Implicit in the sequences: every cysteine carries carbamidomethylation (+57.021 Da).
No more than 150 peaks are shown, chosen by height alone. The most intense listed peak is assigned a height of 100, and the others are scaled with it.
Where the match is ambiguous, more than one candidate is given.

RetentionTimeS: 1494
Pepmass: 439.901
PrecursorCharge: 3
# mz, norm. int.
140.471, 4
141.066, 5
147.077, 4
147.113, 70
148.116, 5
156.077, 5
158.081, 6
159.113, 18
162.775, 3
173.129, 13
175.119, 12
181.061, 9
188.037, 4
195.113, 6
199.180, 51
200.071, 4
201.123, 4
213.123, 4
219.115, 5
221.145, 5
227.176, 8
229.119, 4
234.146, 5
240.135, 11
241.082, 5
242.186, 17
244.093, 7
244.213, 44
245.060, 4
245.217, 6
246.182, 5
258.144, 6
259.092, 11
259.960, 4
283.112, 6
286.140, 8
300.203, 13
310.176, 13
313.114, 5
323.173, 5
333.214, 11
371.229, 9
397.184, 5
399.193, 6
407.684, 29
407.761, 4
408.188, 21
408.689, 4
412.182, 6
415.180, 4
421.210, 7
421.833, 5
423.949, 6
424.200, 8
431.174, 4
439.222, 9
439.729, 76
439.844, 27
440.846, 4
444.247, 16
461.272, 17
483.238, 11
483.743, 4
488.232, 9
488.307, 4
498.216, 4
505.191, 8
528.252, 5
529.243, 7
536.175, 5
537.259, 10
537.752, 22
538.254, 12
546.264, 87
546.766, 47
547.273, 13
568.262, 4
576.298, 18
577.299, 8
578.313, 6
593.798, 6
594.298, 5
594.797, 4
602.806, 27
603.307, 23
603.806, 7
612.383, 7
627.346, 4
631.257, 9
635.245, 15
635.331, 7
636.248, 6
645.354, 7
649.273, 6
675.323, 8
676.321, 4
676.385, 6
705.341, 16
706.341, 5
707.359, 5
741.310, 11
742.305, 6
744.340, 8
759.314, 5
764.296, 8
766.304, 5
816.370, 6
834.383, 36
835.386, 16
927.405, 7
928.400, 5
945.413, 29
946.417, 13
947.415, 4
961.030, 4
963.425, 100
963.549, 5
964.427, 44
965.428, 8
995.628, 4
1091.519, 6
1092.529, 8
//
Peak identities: 147.113 is y1 | 148.116 is y1 13C | 199.180 is a2 | 227.176 is b2 | 234.146 is b4-NH3²⁺ | 240.135 is int(KE-H2O) | 241.082 is int(EE-H2O) | 242.186 is int(IK) | 244.093 is int(DQ) | 246.182 is y2 | 258.144 is int(KE) | 259.092 is int(EE) | 333.214 is y3 | 371.229 is int(IKE) | 444.247 is y4-NH3 | 461.272 is y4 | 528.252 is b9-NH3²⁺ | 537.259 is y9-H2O²⁺ | 537.752 is y9-NH3²⁺ | 538.254 is y9-NH3²⁺ 13C | 546.264 is y9²⁺ | 546.766 is y9²⁺ 13C | 576.298 is y5 | 577.299 is y5 13C | 593.798 is y10-H2O²⁺ | 594.298 is y10-H2O²⁺ 13C | 594.797 is y10-H2O²⁺ 13C2 | 602.806 is y10²⁺ | 603.307 is y10²⁺ 13C | 603.806 is y10²⁺ 13C2 | 705.341 is y6 | 706.341 is y6 13C | 816.370 is y7-H2O | 834.383 is y7 | 835.386 is y7 13C | 945.413 is y8-H2O | 946.417 is y8-H2O 13C | 947.415 is y8-H2O 13C2 | 963.425 is y8 | 964.427 is y8 13C | 965.428 is y8 13C2 | 1091.519 is y9 | 1092.529 is y9 13C
Peptide call: IIKEEEDQSVK
Confidence in the match: confident, 99%
Modified residues: none
Theoretical neutral mass: 1316.6824 Da
Bonds covered: 10 of 10
Species: Entamoeba histolytica
Precursor neutral mass: 1316.681 Da
Stretches of unproven order: none

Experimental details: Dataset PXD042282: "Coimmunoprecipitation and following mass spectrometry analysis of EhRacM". The biological material was derived from Entamoeba histolytica HM-1:IMSS. The sample: strain: HM-1:IMSS; material: trophozoites; genotype: HA-EhRacM overexpression; treatment: DSP crosslinking; medium: BIS medium; extract: anti-HA co-immunoprecipitation eluate. Protease used: trypsin. Which instrument? Orbitrap Fusion Lumos.